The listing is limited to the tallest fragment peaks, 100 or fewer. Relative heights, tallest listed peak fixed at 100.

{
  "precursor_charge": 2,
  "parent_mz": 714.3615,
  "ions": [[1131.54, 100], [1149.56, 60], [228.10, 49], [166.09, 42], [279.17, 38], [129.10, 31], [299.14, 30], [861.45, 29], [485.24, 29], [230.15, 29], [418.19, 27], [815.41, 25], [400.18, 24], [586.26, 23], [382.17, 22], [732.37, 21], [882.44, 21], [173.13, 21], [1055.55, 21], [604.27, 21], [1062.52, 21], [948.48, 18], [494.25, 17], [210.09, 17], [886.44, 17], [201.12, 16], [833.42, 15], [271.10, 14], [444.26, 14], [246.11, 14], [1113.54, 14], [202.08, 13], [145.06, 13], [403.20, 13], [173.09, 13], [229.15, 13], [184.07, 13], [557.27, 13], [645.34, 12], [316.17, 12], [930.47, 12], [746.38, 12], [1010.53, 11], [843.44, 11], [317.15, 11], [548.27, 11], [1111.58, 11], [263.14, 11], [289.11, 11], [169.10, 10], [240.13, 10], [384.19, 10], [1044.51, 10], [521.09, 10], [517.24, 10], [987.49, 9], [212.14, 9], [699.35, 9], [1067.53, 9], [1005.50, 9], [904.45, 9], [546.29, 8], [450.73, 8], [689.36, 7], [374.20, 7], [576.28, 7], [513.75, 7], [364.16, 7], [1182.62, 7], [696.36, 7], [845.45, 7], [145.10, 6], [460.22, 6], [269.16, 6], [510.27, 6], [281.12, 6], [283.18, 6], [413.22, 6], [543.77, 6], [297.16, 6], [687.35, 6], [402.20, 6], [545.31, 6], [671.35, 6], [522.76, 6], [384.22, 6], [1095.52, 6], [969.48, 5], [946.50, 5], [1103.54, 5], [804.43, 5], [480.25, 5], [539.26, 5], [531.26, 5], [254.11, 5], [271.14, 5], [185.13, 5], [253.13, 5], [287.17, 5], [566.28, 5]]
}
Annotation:
m/z 166.09: y1 +F
m/z 279.17: y2 +L
m/z 882.44: y9
m/z 1010.53: y10 +K
m/z 1111.58: y11 +T
m/z 1182.62: y12 +A
m/z 145.06: b2 +GS
m/z 246.11: b3 +T
m/z 317.15: b4 +A
m/z 418.19: b5 +T
m/z 546.29: b6 +K
m/z 861.45: b9 +PAF
m/z 948.48: b10 +S
m/z 1005.50: b11 +G
m/z 1062.52: b12 +G
m/z 1149.56: b13 +S
m/z 228.10: b3-H2O
m/z 299.14: b4-H2O
m/z 400.18: b5-H2O
m/z 696.36: b8-H2O
m/z 843.44: b9-H2O
m/z 930.47: b10-H2O
m/z 987.49: b11-H2O
m/z 494.25: b11-H2O(2+)
m/z 1044.51: b12-H2O
m/z 522.76: b12-H2O(2+)
m/z 1131.54: b13-H2O
m/z 566.28: b13-H2O(2+)
m/z 145.10: int(TA-CO)
m/z 169.10: int(PA)
m/z 173.09: int(TA)
m/z 173.13: int(SL-CO)
m/z 184.07: int(SGG-H2O)
m/z 201.12: int(SL)
m/z 202.08: int(SGG)
m/z 212.14: int(TK-H2O)
m/z 230.15: int(TK)
m/z 289.11: int(SGGS)
m/z 316.17: int(PAF)
m/z 403.20: int(PAFS)
m/z 444.26: int(KPAF)
m/z 460.22: int(PAFSG)
m/z 517.24: int(PAFSGG)
Peptide call: GSTATKPAFSGGSLF (confidence 99%)
Precursor error: -0.6 ppm
Protein match: Nucleoporin p58/p45 (npp-4, Q9XWK3)
Protein positions: 472-486
Neutral mass: 1426.708 Da

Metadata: The sample was prepared from Caenorhabditis elegans. Protease: chymotrypsin.